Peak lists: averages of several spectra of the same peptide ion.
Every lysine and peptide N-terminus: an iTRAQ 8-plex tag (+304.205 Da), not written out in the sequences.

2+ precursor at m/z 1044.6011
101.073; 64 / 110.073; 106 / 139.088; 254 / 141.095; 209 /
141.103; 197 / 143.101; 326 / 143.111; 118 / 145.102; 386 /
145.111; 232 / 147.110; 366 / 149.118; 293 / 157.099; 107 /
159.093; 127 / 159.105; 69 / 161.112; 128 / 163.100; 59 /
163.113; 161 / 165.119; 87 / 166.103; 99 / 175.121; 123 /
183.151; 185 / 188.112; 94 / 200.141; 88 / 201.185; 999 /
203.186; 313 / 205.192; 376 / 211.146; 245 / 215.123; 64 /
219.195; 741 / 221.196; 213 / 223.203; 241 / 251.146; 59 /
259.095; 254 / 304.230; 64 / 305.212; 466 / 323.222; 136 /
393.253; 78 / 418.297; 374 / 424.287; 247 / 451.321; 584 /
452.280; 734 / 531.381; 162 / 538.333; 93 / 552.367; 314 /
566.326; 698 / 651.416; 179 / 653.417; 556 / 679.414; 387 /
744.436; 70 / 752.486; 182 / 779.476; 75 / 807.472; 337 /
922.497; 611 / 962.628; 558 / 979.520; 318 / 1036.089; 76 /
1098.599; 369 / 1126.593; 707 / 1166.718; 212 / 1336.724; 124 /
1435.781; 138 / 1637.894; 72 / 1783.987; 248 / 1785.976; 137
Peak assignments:
101.07  immonium Q
183.15  internal PL-CO
211.15  internal PL
305.21  tag ion
424.29  a1
451.32  y1
452.28  b1
538.33  a2
552.37  y2
566.33  b2
651.42  a3
653.42  y3
679.41  b3
752.49  y4
779.48  a4
807.47  b4
922.50  b5
962.63  y6
979.52  b6
1036.09  precursor-NH3++
1098.60  a7
1126.59  b7
1166.72  y8
1336.72  b9
1435.78  b10
1637.89  b12
Interpretation: FNLQDGFPLVTTK
Reliability: secure
Modifications: only the fixed ones; Chemical formula: C83[13C]14H154N22[15N]2O26; Theoretical neutral mass: 2087.1876 Da; Source protein: Thymidylate synthase (thyA, P0A884); Order not shown by the fragments: P8-L9

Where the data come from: The sample was prepared from Escherichia coli. MS2 fragmentation method: HCD.